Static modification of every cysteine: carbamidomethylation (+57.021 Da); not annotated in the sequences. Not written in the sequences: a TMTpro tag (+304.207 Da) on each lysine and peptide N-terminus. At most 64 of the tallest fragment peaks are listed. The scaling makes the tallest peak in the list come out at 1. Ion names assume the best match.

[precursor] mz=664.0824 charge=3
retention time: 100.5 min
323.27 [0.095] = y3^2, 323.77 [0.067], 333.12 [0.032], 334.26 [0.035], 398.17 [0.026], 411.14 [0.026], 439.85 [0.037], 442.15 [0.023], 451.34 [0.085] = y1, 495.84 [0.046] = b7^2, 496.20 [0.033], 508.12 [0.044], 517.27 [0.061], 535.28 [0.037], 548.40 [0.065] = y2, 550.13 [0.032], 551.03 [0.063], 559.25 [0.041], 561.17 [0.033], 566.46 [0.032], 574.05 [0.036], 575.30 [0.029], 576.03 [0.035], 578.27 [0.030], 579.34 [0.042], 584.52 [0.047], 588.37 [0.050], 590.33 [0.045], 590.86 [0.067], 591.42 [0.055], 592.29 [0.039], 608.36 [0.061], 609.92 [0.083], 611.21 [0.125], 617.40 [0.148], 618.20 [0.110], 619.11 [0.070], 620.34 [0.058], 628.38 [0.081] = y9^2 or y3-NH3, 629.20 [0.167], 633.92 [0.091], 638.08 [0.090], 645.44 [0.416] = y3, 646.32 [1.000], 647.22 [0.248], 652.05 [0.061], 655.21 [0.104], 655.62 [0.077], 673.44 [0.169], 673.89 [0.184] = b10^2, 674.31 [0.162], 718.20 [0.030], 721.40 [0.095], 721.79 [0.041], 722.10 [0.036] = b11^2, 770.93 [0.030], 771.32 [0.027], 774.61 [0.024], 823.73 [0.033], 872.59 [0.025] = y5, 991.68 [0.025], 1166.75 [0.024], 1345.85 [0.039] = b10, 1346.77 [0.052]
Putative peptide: LAFVAALQNLPPK (fairly high, 90%)
Mods: only the fixed ones; Elemental formula: C82[13C]14H158N18[15N]4O22; Calculated mass: 1989.2272 Da; Error: -0.9 ppm; Bond coverage: 5 of 12; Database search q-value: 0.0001; Species: Streptomyces formicae

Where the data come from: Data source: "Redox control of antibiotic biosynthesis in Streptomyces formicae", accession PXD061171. Source species: Streptomyces formicae. Sample details: material: whole-cell biomass; medium: SFM agar; time: 5 days growth. The proteins underwent trypsin digestion. Run on Orbitrap Eclipse, fragmented with CID. Fragment m/z values are accurate only to about 0.5.